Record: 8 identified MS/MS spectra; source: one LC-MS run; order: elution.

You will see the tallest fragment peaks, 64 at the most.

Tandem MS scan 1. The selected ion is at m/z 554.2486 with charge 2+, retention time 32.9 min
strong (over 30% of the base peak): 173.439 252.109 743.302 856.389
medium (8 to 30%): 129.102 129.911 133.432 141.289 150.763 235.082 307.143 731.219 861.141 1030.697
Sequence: NHLGSYEC[+57.0215]K
Match confidence: 0.90
Identified fragments:
y1-H2O: 129.10
b2-NH3: 235.08
b2: 252.11
y2: 307.14
y6: 743.30
y7: 856.39

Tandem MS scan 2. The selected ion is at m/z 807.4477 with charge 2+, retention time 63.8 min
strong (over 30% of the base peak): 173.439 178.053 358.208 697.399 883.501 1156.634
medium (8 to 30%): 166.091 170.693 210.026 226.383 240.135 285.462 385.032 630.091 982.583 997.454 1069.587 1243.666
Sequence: IGSLSSSVSVPAKPER
Match confidence: 0.90
Identified fragments:
b3-H2O: 240.14
y6: 697.40
y8: 883.50
y11: 1156.63
y12: 1243.67

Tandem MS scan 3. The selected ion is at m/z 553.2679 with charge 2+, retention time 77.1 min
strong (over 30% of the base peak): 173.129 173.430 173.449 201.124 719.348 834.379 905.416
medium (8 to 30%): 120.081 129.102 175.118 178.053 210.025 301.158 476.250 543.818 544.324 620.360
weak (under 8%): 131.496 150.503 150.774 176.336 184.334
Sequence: SIADGWETAR
Match confidence: 0.99
Identified fragments:
a2: 173.13
y1: 175.12
b2: 201.12
y4: 476.25
y6: 719.35
y7: 834.38
y8: 905.42

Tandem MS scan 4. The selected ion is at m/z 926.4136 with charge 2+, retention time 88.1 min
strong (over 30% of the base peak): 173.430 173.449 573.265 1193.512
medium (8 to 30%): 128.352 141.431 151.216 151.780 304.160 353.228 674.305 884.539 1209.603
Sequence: GLTC[+57.0215]QVFEQDTPGDER
Match confidence: 0.90
Identified fragments:
y2: 304.16
y5: 573.27
y6: 674.31
y10: 1193.51

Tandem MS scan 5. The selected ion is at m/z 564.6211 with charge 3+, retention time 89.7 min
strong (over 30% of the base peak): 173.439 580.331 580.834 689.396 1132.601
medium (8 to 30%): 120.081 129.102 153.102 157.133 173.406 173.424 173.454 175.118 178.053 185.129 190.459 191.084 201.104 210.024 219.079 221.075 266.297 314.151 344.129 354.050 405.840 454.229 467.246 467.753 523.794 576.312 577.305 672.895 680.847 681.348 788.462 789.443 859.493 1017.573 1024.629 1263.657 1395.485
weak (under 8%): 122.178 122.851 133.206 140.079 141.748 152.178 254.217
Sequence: MSIPMDGTAVITKGDR
Match confidence: 0.99
Identified fragments:
y1: 175.12
a2: 191.08
b2: 219.08
b3-H2O: 314.15
internal-PMD: 344.13
y5: 576.31
y13^2+: 680.85
y6: 689.40
y7: 788.46
y8: 859.49
y10: 1017.57
y11: 1132.60
y12: 1263.66

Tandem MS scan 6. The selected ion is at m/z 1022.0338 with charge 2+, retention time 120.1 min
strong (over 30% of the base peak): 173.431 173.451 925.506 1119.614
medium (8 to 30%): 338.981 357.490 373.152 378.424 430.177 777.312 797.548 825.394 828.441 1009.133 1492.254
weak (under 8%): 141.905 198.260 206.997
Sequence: [+42.0106]-MQAGPVQAVPPPPPVATESK
Match confidence: 0.90
Identified fragments:
b3: 373.15
b4: 430.18
b8: 825.39
y8: 828.44
y9: 925.51
y11: 1119.61

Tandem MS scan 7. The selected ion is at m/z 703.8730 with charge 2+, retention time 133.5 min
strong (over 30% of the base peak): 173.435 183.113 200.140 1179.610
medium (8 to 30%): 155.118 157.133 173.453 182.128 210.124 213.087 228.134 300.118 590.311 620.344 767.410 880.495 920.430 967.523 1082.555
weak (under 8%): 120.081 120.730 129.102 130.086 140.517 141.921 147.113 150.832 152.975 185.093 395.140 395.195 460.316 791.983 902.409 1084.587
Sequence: QVPDSLFC[+57.0215]SLLK
Match confidence: 0.99
Identified fragments:
imm(F): 120.08
y1-H2O: 129.10
y1-NH3: 130.09
y1: 147.11
internal-PD-CO: 185.09
a2: 200.14
b2-H2O: 210.12
internal-PD: 213.09
b2: 228.13
internal-PDS: 300.12
internal-FC[+57.0215]S: 395.14
y4: 460.32
y10^2+: 590.31
y5: 620.34
y6: 767.41
y7: 880.50
y8: 967.52
y9: 1082.56
y10: 1179.61

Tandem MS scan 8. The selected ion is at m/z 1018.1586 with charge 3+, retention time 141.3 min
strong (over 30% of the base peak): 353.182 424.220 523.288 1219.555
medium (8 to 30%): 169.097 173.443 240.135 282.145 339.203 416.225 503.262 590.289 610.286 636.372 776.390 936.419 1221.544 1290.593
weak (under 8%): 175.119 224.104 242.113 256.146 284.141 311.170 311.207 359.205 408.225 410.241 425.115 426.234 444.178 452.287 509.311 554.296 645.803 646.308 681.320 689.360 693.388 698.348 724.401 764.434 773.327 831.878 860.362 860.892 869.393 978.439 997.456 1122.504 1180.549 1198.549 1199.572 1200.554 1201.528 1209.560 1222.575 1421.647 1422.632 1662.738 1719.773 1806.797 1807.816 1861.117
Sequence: [+42.0106]-AAPAAVLGPSALGQSGPGSMAPWC[+57.0215]SVSSGPSR
Match confidence: 0.99
Identified fragments:
internal-AP: 169.10
y1: 175.12
internal-GPS-H2O: 224.10
internal-APA: 240.14
internal-GPS: 242.11
internal-PW-CO: 256.15
b3: 282.15
internal-PW: 284.14
internal-APAA: 311.17
internal-PAAV: 339.20
b4: 353.18
y3: 359.21
y4: 416.23
b5: 424.22
internal-PSALG: 426.23
internal-PAAVL: 452.29
y5: 503.26
internal-PAAVLG: 509.31
b6: 523.29
internal-PSALGQ: 554.30
y6: 590.29
y11^2+: 610.29
b7: 636.37
y12^2+: 645.80
y12^2+ M+1: 646.31
y7: 689.36
b8: 693.39
y8: 776.39
y16^2+: 831.88
y9: 936.42
y10: 1122.50
y24^2+: 1180.55
y11: 1219.56
y12: 1290.59
y16: 1662.74
y17: 1719.77
y18: 1806.80

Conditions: Source organism: Mus musculus. Testis lysate IP with SLX/SLXL1 antibody on protein A Dynabeads, on-bead trypsin digestion, C18 desalting, nano LC (C18 50 cm, 180 min gradient), Orbitrap Fusion, data-dependent CID. Recorded for this sample: material: testis lysate; treatment: SLX/SLXL1 antibody immunoprecipitation. Proteins were cut into peptides with trypsin. The data were collected using HCD fragmentation.